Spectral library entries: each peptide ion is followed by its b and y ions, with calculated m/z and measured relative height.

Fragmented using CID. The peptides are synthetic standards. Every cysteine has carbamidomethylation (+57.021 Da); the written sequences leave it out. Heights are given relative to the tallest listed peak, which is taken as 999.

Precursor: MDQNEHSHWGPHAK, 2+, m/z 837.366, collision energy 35
764.313 / 999 <b13^2>
714.332 / 938 <y12^2>
919.453 / 716 <y8>
695.362 / 699 <y6>
728.794 / 686 <b12^2>
1165.448 / 666 <b9>
1056.512 / 610 <y9>
755.278 / 583 <b6>
509.283 / 537 <y5>
979.369 / 464 <b8>
1222.469 / 400 <b10>
452.262 / 207 <y4>
771.845 / 165 <y13^2>
650.302 / 161 <y11^2>
618.219 / 155 <b5>
1185.555 / 135 <y10>
1299.598 / 67 <y11>
1456.581 / 66 <b12>
842.310 / 63 <b7>
355.209 / 52 <y3>
1319.522 / 45 <b11>
375.133 / 44 <b3>
583.228 / 36 <b9^2>
528.760 / 35 <y9^2>
489.176 / 35 <b4>
490.188 / 21 <b8^2>
660.265 / 18 <b11^2>
611.738 / 18 <b10^2>
593.281 / 14 <y10^2>
832.421 / 11 <y7>
1542.683 / 9 <y13>
1527.618 / 7 <b13>
247.075 / 3 <b2>
1427.656 / 2 <y12>
416.714 / 1 <y7^2>

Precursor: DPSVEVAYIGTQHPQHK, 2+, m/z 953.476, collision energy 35
895.963 / 999 <y16^2>
932.470 / 364 <y8>
1208.617 / 224 <y10>
1045.554 / 186 <y9>
1279.654 / 182 <y11>
880.424 / 175 <b16^2>
1397.670 / 161 <b13>
847.436 / 154 <y15^2>
509.283 / 154 <y4>
754.386 / 148 <y13^2>
803.920 / 140 <y14^2>
861.399 / 123 <b8>
974.483 / 120 <b9>
698.336 / 117 <b7>
646.342 / 88 <y5>
1507.765 / 83 <y13>
875.448 / 82 <y7>
1378.723 / 78 <y12>
627.298 / 76 <b6>
811.894 / 44 <b15^2>
699.338 / 39 <b13^2>
528.230 / 35 <b5>
1622.781 / 35 <b15>
1031.504 / 35 <b10>
1759.840 / 33 <b16>
1260.611 / 31 <b12>
689.865 / 27 <y12^2>
640.331 / 27 <y11^2>
399.187 / 22 <b4>
1132.552 / 17 <b11>
412.230 / 16 <y3>
604.812 / 16 <y10^2>
774.401 / 16 <y6>
284.172 / 15 <y2>
523.281 / 11 <y9^2>
300.119 / 10 <b3>
1494.722 / 7 <b14>
1693.866 / 4 <y15>
1606.834 / 3 <y14>

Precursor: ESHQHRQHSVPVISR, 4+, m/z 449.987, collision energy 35
286.182 / 999 <y5^2>
613.792 / 677 <b10^2>
571.356 / 360 <y5>
375.235 / 213 <y3>
376.508 / 71 <b9^3>
474.303 / 55 <y4>
564.258 / 51 <b9^2>
262.151 / 30 <y2>
388.183 / 24 <b6^2>
711.853 / 24 <b12^2>
439.250 / 21 <y11^3>
520.742 / 16 <b8^2>
556.633 / 15 <y14^3>
589.841 / 13 <y10^2>
511.791 / 12 <y9^2>
335.716 / 11 <y6^2>
512.599 / 9 <b13^3>
393.563 / 8 <y10^3>
527.622 / 8 <y13^3>
188.121 / 7 <y3^2>
347.497 / 7 <b8^3>
175.119 / 6 <y1>
619.258 / 6 <b5>
541.610 / 5 <b14^3>
482.199 / 5 <b4>
310.133 / 4 <b5^2>
662.319 / 4 <b11^2>
341.530 / 3 <y9^3>
670.425 / 3 <y6>
379.232 / 2 <y7^2>
757.457 / 2 <y7>
354.141 / 2 <b3>
217.082 / 2 <b2>
768.395 / 1 <b13^2>
237.655 / 1 <y4^2>
259.125 / 1 <b6^3>
207.091 / 1 <b5^3>
298.843 / 1 <y8^3>
775.359 / 1 <b6>
1022.574 / 1 <y9>
658.371 / 1 <y11^2>
722.400 / 1 <y12^2>
241.603 / 1 <b4^2>
1040.477 / 1 <b8>
131.579 / 1 <y2^2>

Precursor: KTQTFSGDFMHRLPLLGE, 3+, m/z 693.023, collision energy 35
974.983 / 999 <y17^2>
965.504 / 778 <b17^2>
880.451 / 749 <b15^2>
775.383 / 707 <b13^2>
936.993 / 698 <b16^2>
865.405 / 545 <b8>
606.832 / 339 <y10^2>
528.303 / 311 <y5>
934.547 / 305 <y8>
924.459 / 282 <y16^2>
718.841 / 216 <b12^2>
467.777 / 210 <y8^2>
860.430 / 207 <y15^2>
641.387 / 196 <y6>
797.488 / 172 <y7>
572.261 / 164 <b10^2>
1143.514 / 99 <b10>
736.372 / 95 <y13^2>
318.166 / 88 <y3>
640.790 / 83 <b11^2>
1012.473 / 80 <b9>
809.906 / 63 <y14^2>
533.297 / 58 <y9^2>
823.909 / 54 <b14^2>
664.345 / 42 <y11^2>
205.082 / 28 <y2>
1065.587 / 25 <y9>
431.250 / 21 <y4>
230.132 / 19 <b4^2>
230.150 / 19 <b2>
358.208 / 18 <b3>
606.325 / 17 <b5>
433.206 / 16 <b8^2>
750.378 / 12 <b7>
399.248 / 10 <y7^2>
459.256 / 8 <b4>
1212.656 / 7 <y10>
1719.852 / 4 <y15>
1471.736 / 3 <y13>
1280.573 / 2 <b11>
1618.805 / 2 <y14>

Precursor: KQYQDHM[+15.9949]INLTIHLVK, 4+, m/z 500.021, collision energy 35
617.658 / 999 <b15^3>
609.408 / 671 <y5>
587.769 / 663 <b9^2>
644.311 / 601 <b10^2>
546.940 / 519 <b13^3>
445.592 / 500 <y11^3>
710.456 / 348 <y6>
580.975 / 326 <y14^3>
463.559 / 308 <b11^3>
694.835 / 300 <b11^2>
663.310 / 226 <b5>
359.265 / 210 <y3>
248.666 / 209 <y4^2>
599.355 / 201 <y10^2>
474.206 / 166 <b7^2>
751.377 / 159 <b12^2>
355.732 / 135 <y6^2>
412.274 / 128 <y7^2>
305.208 / 121 <y5^2>
530.748 / 116 <b8^2>
332.158 / 103 <b5^2>
525.837 / 95 <y9^2>
469.295 / 91 <y8^2>
400.688 / 91 <b6^2>
526.620 / 89 <y13^3>
246.181 / 77 <y2>
823.540 / 76 <y7>
819.906 / 73 <b13^2>
548.283 / 68 <b4>
392.182 / 62 <b9^3>
667.884 / 60 <y11^2>
725.398 / 54 <y12^2>
937.583 / 44 <y8>
789.427 / 42 <y13^2>
147.113 / 40 <y1>
429.877 / 35 <b10^3>
350.894 / 33 <y9^3>
420.224 / 31 <b3>
876.448 / 27 <b14^2>
399.906 / 24 <y10^3>
800.369 / 19 <b6>
870.959 / 13 <y14^2>
275.185 / 12 <y7^3>
496.324 / 11 <y4>
354.168 / 11 <b8^3>
257.161 / 10 <b2>
947.404 / 9 <b7>
1050.667 / 7 <y9>
313.199 / 5 <y8^3>
237.490 / 4 <y6^3>
267.461 / 4 <b6^3>
316.473 / 4 <b7^3>
166.113 / 3 <y4^3>
1060.488 / 3 <b8>
1197.702 / 3 <y10>
1174.531 / 1 <b9>
1388.663 / 1 <b11>
501.254 / 1 <b12^3>

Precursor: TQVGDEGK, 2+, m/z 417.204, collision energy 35
604.294 / 999 <y6>
230.114 / 756 <b2>
505.225 / 582 <y5>
329.182 / 347 <b3>
386.203 / 225 <b4>
147.113 / 166 <y1>
687.294 / 115 <b7>
333.177 / 100 <y3>
302.650 / 82 <y6^2>
630.273 / 76 <b6>
501.230 / 73 <b5>
253.116 / 63 <y5^2>
448.204 / 51 <y4>
204.134 / 45 <y2>

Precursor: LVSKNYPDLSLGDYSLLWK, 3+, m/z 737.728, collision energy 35
981.504 / 999 <y8>
1000.012 / 470 <y17^2>
559.298 / 295 <b10^2>
559.360 / 295 <y4>
924.483 / 244 <y7>
701.864 / 240 <b13^2>
644.351 / 188 <b12^2>
705.369 / 181 <y12^2>
705.393 / 181 <b6>
615.840 / 161 <b11^2>
646.392 / 157 <y5>
647.856 / 152 <y11^2>
1033.036 / 148 <b18^2>
883.454 / 133 <b16^2>
809.456 / 132 <y6>
333.192 / 129 <y2>
547.798 / 125 <y9^2>
1094.588 / 98 <y9>
783.396 / 96 <b14^2>
591.314 / 93 <y10^2>
1117.589 / 88 <b10>
1181.620 / 82 <y10>
446.276 / 82 <y3>
753.896 / 79 <y13^2>
917.473 / 73 <b8>
1030.557 / 70 <b9>
515.782 / 57 <b9^2>
1049.546 / 50 <y18^2>
892.449 / 44 <y15^2>
542.330 / 42 <b5>
956.496 / 33 <y16^2>
835.427 / 30 <y14^2>
459.240 / 27 <b8^2>
802.446 / 22 <b7>
1230.673 / 21 <b11>
213.160 / 20 <b2>
300.192 / 17 <b3>
405.231 / 15 <y6^2>
1294.704 / 10 <y11>
353.200 / 10 <b6^2>
428.287 / 10 <b4>
280.184 / 7 <y4^2>
214.647 / 4 <b4^2>
1409.731 / 4 <y12>
1402.721 / 3 <b13>
1287.694 / 3 <b12>
223.642 / 2 <y3^2>
1506.784 / 1 <y13>
1878.985 / 1 <b17>

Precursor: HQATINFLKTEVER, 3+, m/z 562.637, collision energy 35
710.893 / 999 <y12^2>
774.923 / 725 <y13^2>
633.320 / 592 <y5>
551.294 / 536 <b5>
761.415 / 372 <y6>
812.405 / 190 <b7>
925.489 / 179 <b8>
665.337 / 171 <b6>
266.125 / 135 <b2>
532.273 / 130 <y4>
675.375 / 121 <y11^2>
403.230 / 102 <y3>
874.499 / 81 <y7>
511.287 / 74 <y8^2>
381.211 / 66 <y6^2>
624.851 / 52 <y10^2>
642.341 / 44 <b11^2>
438.210 / 43 <b4>
175.119 / 39 <y1>
406.706 / 37 <b7^2>
527.296 / 29 <b9^2>
756.396 / 29 <b13^2>
437.753 / 24 <y7^2>
304.162 / 20 <y2>
1135.611 / 19 <y9>
1021.568 / 19 <y8>
337.162 / 17 <b3>
577.819 / 15 <b10^2>
276.150 / 13 <b5^2>
463.248 / 13 <b8^2>
333.172 / 11 <b6^2>
1248.695 / 9 <y10>
317.164 / 8 <y5^2>
691.875 / 7 <b12^2>
1053.584 / 6 <b9>
1349.742 / 4 <y11>
219.608 / 3 <b4^2>
202.119 / 2 <y3^2>
1154.632 / 1 <b10>

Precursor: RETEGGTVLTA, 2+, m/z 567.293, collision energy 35
522.770 / 999 <b10^2>
943.484 / 445 <b9>
830.400 / 268 <b8>
472.246 / 265 <b9^2>
191.103 / 153 <y2>
304.187 / 86 <y3>
415.704 / 56 <b8^2>
731.332 / 52 <b7>
286.151 / 27 <b2>
516.241 / 23 <b4>
403.255 / 20 <y4>
747.388 / 10 <y8>
387.199 / 10 <b3>
630.284 / 10 <b6>
618.346 / 8 <y7>
1044.532 / 5 <b10>
848.436 / 4 <y9>
977.479 / 3 <y10>
287.135 / 3 <b5^2>
573.263 / 2 <b5>

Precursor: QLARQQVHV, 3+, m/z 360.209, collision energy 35
354.214 / 999 <y3>
305.669 / 416 <y5^2>
419.238 / 357 <y7^2>
475.780 / 263 <y8^2>
481.270 / 254 <b8^2>
383.720 / 200 <y6^2>
118.086 / 67 <y1>
482.272 / 66 <y4>
255.145 / 56 <y2>
242.150 / 51 <b2>
299.177 / 40 <b5^2>
610.331 / 34 <y5>
412.741 / 21 <b7^2>
469.288 / 15 <b4>
597.347 / 14 <b5>
313.187 / 4 <b3>
363.206 / 3 <b6^2>
177.610 / 2 <y3^2>
235.148 / 2 <b4^2>
824.474 / 1 <b7>
128.076 / 1 <y2^2>
725.405 / 1 <b6>